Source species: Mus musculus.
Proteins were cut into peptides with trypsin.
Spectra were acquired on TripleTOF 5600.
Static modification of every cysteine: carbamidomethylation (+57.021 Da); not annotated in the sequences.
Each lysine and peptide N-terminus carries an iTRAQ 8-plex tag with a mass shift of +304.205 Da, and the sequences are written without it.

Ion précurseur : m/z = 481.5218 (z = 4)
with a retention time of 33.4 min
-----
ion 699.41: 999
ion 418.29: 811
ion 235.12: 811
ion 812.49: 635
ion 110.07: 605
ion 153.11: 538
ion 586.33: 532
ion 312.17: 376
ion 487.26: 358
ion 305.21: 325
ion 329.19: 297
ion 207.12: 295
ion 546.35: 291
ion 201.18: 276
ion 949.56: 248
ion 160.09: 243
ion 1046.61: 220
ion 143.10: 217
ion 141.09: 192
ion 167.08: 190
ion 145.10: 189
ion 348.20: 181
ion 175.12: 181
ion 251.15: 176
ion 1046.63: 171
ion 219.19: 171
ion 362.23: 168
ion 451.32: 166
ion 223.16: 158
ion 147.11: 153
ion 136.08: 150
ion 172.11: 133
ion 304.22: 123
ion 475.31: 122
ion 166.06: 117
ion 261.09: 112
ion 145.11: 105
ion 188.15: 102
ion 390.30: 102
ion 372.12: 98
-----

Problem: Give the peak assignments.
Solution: y1 +R 175.12, y3 +PG 329.19, y5 +GT 487.26, y6 +V 586.33, y7 +I 699.41, y8 +I 812.49, y9 +H 949.56, y10 +P 1046.61, b1 +L 418.29, b2 +Q 546.35, y3-NH3 312.17, a1 390.30, int PH-CO 207.12, int HI-CO 223.16, int PH 235.12, int HI 251.15, int ME 261.09, int PHI 348.20, imm H 110.07, cleaved tag 305.21

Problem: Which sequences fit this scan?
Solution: LQMEAPHIIVGTPGR, 99%

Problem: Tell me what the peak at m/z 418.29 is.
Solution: m/z 418.29 is due to b1, that is, the first residue (L), charge 1+.

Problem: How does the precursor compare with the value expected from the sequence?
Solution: Theoretical m/z 481.5251; mass error -6.9 ppm.

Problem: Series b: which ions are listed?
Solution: b1 and b2.